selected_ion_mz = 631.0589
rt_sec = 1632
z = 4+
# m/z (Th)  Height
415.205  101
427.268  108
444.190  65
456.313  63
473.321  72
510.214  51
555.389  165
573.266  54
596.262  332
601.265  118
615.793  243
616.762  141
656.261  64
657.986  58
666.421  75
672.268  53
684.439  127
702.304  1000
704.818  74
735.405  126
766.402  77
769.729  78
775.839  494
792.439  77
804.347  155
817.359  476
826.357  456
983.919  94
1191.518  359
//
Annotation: y(4) 456.313; y(5) 555.389; b(11) 2+ 596.262; b(6) 601.265; y(6)-H2O 666.421; y(6) 684.439; b(13) 2+ 702.304; b(14) 2+ 775.839; b(15)-H2O 2+ 817.359; b(15) 2+ 826.357; b(17) 2+ 983.919; b(11) 1191.518
Assignment: TAAYGHFGRDDPDFTWEVVKPL
Estimated probability: 90%
Not ruled out: none
Modifications: none
Molecular formula: C117H165N29O34
Calculated mass: 2520.2074 Da
Explained intensity: 70%
Cleavages seen: 8 of 21

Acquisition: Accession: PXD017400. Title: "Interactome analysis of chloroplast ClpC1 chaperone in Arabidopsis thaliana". The biological source of the sample is Arabidopsis thaliana. Sample conditions: material: rosette leaf, StrepTactin affinity eluate. Digestion was done with trypsin. Acquired on Q Exactive.